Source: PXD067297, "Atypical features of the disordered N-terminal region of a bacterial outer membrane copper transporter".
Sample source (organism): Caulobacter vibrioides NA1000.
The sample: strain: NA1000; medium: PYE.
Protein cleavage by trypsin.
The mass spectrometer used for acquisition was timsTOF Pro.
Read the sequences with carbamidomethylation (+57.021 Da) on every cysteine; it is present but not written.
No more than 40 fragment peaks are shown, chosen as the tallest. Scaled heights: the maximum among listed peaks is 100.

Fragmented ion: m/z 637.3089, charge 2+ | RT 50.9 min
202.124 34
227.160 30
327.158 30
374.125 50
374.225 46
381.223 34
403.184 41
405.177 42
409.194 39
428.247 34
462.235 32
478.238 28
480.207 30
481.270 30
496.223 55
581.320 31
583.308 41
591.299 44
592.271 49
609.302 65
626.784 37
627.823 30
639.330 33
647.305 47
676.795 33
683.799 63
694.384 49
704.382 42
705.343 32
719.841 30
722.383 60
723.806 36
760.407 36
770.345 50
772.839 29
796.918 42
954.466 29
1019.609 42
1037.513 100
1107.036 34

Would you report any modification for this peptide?
No.

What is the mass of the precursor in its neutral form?
That works out to 1272.603 Da: (m/z − 1.00728) × 2.

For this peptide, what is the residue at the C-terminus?
The residue is glutamate (E).

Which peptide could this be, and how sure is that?
  FFNSIIMTTAE - almost certain, 99%

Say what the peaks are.
y4-H2O = 403.184, int MTTA = 405.177, b3 = 409.194, int NSII = 428.247, int FNSI = 462.235, b4 = 496.223, b5-H2O = 591.299, b5-NH3 = 592.271, b5 = 609.302, y6-H2O = 647.305, b6-H2O = 704.382, b6 = 722.383, b8 = 954.466, b9-H2O = 1037.513

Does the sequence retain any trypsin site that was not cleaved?
Missed sites: 0.

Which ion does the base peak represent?
m/z 1037.513 represents b9-H2O, namely the first 9 residues (FFNSIIMTT), charge 1+ after loss of water.